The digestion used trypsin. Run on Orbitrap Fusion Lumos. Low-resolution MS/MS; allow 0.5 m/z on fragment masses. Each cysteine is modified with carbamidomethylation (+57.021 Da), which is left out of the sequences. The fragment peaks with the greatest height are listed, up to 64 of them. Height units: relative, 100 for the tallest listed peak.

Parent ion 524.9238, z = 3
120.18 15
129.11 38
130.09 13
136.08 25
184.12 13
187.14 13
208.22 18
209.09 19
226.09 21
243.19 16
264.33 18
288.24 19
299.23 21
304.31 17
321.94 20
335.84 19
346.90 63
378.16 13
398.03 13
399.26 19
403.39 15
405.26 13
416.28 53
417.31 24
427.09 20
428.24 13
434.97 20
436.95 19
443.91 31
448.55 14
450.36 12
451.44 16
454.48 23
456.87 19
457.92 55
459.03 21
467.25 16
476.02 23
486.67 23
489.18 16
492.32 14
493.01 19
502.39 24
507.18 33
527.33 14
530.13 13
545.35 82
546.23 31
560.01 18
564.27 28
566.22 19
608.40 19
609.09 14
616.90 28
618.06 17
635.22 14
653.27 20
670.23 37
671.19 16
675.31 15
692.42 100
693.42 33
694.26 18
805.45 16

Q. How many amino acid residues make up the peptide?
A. Number of residues: 12.

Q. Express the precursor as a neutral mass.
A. The calculation (m/z − 1.00728) × 3 returns 1571.750 Da.

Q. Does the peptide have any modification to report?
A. Yes, specifically phosphorylation on S5.

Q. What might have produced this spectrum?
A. NKNDS[Phospho]ELFELRK (near certain, 99%)

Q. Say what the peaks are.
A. 692.42 [y5], 545.35 [y4], 346.90 [y5^2+], 416.28 [y3], 129.11 [y1-H2O], 670.23 [b6-H3PO4], 693.42 [y5 isotope], 546.23 [y4 isotope], 443.91 [b11-H3PO4^3+], 226.09 [b2-NH3], 335.84 [b6-H3PO4^2+], 243.19 [b2], 805.45 [y6], 671.19 [b6-H3PO4 isotope], 403.39 [y6^2+], 120.18 [imm(F)], 609.09 [y9^2+], 492.32 [precursor-H3PO4^3+], 527.33 [y4-H2O]